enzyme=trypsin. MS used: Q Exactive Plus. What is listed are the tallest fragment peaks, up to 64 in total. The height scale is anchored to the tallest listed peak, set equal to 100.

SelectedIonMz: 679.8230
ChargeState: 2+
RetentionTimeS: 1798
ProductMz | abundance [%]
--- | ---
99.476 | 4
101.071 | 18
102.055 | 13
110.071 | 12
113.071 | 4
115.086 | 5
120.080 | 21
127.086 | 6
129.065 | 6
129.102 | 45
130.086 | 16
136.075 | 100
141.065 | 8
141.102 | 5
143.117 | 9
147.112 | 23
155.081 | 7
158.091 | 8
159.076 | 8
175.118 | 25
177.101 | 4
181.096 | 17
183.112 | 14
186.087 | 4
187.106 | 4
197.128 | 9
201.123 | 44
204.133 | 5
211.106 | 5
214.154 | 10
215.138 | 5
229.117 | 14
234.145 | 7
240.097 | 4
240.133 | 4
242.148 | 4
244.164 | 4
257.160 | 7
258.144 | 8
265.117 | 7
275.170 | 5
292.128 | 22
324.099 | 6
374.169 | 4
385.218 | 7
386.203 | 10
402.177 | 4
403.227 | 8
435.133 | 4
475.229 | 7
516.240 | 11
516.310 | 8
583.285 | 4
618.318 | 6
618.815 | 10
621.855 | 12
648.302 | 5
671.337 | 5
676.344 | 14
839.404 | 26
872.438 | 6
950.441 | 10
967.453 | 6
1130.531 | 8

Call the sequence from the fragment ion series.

The precursor has m/z 679.8230 and charge 2+, which gives a neutral mass of 1357.631 Da.

Start at 19.018 (water plus a proton) and follow the y series from the C-terminus:
y1 147.112: +128.094 = K
y2 275.170: +128.058 = Q
y3 403.227: +128.057 = Q
y4 516.310: +113.083 = L/I
y5 676.344: +160.034 = C(+57.02)
y6 839.404: +163.060 = Y
y7 967.453: +128.049 = Q
y8 1130.531: +163.078 = Y
From the last y ion to the intact peptide (MH+): 228.11 = a gap that could be D + L/I, or E + V, or M + P

These steps get as far as <228.11>YQYC[Carbamidomethyl]LQQK, leaving the gaps open. Mass does not tell L from I, so L stands for either.

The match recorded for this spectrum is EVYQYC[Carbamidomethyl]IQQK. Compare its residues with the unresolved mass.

Gap 228.11 -> EV (228.111)
Whole peptide: calculated 1357.634 Da, measured 1357.631.

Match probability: 0.99
Annotation: 136.075 imm Y, 129.102 y1-H2O, 201.123 a2, 839.404 y6, 147.112 y1, 292.128 internal YQ, 101.071 imm Q, 130.086 y1-NH3, 676.344 y5, 229.117 b2, 102.055 a1, 214.154 internal IQ-CO, 386.203 y3-NH3, 950.441 y7-NH3, 1130.531 y8, 516.310 y4, 258.144 y2-NH3, 403.227 y3, 385.218 y3-H2O, 257.160 y2-H2O, 324.099 internal YC[Carbamidomethyl], 967.453 y7, 211.106 b2-H2O, 275.170 y2, 242.148 internal IQ, 402.177 internal C[Carbamidomethyl]IQ, 374.169 b3-H2O